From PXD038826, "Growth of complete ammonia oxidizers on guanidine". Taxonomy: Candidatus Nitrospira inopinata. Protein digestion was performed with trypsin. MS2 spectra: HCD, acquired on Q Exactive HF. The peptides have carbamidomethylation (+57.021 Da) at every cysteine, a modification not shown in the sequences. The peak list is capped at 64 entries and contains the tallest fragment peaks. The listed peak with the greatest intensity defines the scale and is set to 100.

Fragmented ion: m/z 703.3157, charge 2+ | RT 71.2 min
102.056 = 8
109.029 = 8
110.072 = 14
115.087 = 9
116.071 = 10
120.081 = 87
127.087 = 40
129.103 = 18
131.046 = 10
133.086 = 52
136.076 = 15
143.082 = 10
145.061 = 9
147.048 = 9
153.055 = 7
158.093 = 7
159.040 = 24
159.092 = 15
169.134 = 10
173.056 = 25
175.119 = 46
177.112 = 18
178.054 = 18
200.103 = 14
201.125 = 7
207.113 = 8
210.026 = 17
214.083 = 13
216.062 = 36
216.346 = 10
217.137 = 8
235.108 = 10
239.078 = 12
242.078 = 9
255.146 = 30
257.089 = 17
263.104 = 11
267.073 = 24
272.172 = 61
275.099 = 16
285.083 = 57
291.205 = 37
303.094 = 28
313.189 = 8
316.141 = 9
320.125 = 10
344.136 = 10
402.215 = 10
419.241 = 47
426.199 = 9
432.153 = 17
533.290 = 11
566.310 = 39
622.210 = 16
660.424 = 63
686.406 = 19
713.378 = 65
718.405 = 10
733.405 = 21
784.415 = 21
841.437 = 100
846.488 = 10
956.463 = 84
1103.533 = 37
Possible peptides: {"[Carbamyl]-DGSFDGAFFFPR": "fairly confident"}
Molecular formula: C66H84N16O19
Explained intensity: 60%
Backbone bonds with an ion: 11 of 11
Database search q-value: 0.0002
Protein's organism: Candidatus Nitrospira
Observed mass: 1404.617 Da
Stretches of unproven order: none
Fragment ions: {"Imm-F": 120.081, "a1+": 131.046, "int(GS)": 145.061, "y1-NH3+": 158.093, "b1+": 159.040, "int(DG)": 173.056, "y1+": 175.119, "int(SF-CO)": 207.113, "b2+": 216.062, "int(SF)": 235.108, "y2-NH3+": 255.146, "int(FD)": 263.104, "y2+": 272.172, "a3+": 275.099, "b3-H2O+": 285.083, "b3+": 303.094, "int(FDG)": 320.125, "y3-NH3+": 402.215, "y3+": 419.241, "b4-H2O+": 432.153, "y4+": 566.310, "b6+": 622.210, "y5+": 713.378, "y6+": 784.415, "y7+": 841.437, "y8+": 956.463, "y9+": 1103.533}